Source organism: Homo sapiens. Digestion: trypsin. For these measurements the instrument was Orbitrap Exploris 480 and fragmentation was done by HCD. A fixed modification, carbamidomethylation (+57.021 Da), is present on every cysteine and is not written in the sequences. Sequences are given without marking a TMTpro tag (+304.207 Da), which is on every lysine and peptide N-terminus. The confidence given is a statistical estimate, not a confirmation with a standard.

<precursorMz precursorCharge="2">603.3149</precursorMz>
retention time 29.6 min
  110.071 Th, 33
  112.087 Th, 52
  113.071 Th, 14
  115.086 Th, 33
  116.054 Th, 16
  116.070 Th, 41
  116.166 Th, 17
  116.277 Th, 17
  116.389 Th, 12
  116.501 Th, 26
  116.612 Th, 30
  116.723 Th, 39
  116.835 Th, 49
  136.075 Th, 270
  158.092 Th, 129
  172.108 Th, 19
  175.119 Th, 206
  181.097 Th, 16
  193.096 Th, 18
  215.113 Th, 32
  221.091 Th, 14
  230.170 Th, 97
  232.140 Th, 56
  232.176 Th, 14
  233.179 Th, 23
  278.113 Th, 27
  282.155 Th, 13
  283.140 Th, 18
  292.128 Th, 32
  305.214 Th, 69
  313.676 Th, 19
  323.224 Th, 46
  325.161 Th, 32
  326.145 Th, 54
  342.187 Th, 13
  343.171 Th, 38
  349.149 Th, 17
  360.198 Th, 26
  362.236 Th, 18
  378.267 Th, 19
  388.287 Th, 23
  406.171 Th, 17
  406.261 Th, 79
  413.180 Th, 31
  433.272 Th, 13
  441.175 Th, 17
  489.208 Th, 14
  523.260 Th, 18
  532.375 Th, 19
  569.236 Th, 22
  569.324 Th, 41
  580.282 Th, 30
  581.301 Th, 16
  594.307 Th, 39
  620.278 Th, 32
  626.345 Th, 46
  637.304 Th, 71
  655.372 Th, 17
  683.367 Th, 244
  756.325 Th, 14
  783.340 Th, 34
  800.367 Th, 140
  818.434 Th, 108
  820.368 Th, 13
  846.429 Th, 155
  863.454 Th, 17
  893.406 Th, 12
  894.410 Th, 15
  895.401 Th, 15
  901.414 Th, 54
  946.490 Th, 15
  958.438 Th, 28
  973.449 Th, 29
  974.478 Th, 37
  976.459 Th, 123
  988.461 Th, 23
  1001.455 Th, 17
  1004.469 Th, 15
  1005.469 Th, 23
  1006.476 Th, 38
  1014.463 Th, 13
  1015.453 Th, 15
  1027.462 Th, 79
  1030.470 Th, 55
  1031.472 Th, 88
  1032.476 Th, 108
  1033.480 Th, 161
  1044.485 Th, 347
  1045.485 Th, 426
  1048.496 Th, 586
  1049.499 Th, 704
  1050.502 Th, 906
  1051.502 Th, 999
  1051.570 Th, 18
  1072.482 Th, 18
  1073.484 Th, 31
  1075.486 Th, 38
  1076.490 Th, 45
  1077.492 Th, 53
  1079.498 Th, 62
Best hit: TYGGYQGR [secure]
Calculated monoisotopic mass: 1204.6161 Da; Error: -0.7 ppm; Bond coverage: 7 of 7; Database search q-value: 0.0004; Protein's organism: Homo sapiens; Neutral mass: 1204.615 Da; Order taken from the database: none
Fragment assignments:
- 112.087: R-NH3 immonium
- 136.075: Y immonium
- 158.092: y1-NH3
- 175.119: y1
- 215.113: y2-NH3
- 232.140: y2
- 278.113: int YGG
- 305.214: cleaved tag
- 342.187: y3-H2O
- 343.171: y3-NH3
- 349.149: int GYQ
- 360.198: y3
- 378.267: a1
- 406.171: int GGYQ
- 406.261: b1
- 441.175: int YGGY
- 523.260: y4
- 569.324: b2
- 580.282: y5
- 594.307: parent-H2O(2+)
- 620.278: y6-NH3
- 626.345: b3
- 637.304: y6
- 655.372: a4
- 683.367: b4
- 783.340: y7-NH3
- 800.367: y7
- 818.434: a5
- 846.429: b5